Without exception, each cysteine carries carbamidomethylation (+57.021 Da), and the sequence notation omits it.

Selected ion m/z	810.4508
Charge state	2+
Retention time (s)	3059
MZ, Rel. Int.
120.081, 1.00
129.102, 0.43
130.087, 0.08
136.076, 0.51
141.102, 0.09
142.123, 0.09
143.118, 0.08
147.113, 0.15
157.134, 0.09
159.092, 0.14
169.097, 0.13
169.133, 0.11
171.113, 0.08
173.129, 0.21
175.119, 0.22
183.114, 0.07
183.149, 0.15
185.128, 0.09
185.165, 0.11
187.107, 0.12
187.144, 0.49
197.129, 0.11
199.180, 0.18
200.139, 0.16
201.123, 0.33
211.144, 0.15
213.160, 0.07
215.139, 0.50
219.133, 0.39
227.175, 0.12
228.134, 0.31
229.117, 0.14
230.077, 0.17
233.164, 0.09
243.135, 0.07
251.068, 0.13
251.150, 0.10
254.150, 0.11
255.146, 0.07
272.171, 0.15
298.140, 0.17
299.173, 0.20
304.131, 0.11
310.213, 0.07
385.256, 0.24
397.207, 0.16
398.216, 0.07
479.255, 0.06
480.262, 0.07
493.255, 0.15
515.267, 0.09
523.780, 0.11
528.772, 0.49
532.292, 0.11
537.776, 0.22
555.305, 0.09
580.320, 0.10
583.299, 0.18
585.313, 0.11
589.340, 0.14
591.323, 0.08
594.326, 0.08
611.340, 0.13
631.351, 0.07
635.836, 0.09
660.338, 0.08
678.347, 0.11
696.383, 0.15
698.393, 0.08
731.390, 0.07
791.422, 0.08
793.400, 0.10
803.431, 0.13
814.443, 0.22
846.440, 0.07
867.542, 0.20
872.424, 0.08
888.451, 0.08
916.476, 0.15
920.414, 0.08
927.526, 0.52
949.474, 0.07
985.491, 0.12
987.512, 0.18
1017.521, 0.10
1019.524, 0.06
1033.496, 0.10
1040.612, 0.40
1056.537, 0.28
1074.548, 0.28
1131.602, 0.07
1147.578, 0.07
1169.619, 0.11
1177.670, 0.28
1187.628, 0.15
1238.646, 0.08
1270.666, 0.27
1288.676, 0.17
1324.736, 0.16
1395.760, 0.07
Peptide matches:
  LTPAEVKDYLASIIS	90%
Modifications: none; Formula: C74H122N16O24; Matched intensity: 19%; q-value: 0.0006; Precursor neutral mass: 1618.887 Da
Labelled peaks:
ion	m/z
immonium Y	136.08
a2	187.14
b2-18	197.13
y2-18	201.12
b2	215.14
y2	219.13
b6	611.34
b12-18^2	635.84
b9	1017.52
b12-18	1270.67
b12	1288.68

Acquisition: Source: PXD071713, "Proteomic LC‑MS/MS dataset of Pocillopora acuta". In terms of species, the sample is from Pocillopora acuta. Sample details: material: whole larvae (pool of 10); time: stage 4 settler. The proteins were cleaved with trypsin. The instrument was Q Exactive HF, and the fragmentation method was HCD.